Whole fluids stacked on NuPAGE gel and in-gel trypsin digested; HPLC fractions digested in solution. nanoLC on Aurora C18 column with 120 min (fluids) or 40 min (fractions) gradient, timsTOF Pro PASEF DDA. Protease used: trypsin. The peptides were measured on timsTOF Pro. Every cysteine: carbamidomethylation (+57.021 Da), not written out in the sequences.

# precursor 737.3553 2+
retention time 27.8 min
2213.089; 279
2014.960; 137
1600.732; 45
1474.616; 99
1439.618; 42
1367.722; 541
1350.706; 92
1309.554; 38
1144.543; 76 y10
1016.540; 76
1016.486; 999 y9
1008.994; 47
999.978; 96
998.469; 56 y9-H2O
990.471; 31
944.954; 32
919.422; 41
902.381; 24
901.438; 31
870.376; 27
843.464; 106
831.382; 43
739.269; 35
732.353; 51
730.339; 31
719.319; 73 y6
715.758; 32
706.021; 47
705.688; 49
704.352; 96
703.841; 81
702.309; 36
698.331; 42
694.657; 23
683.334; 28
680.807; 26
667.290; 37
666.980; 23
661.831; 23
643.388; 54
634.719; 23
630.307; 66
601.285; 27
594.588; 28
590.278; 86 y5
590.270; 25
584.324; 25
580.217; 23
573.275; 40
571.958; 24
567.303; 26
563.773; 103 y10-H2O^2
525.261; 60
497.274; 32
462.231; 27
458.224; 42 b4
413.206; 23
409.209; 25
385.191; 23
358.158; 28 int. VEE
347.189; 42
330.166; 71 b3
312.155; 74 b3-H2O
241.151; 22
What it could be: {"DTLQPTVEEGEQK": "90%"}
Calculated mass: 1472.6995 Da
Precursor error: -2.3 ppm
Share of listed intensity explained: 34%
Source protein: Carboxypeptidase D-like (cpdb, A0A8C1MQ20)
Position in protein: 797-809
Residues the ladder does not order: D1-L3, P5-V7, E9-K13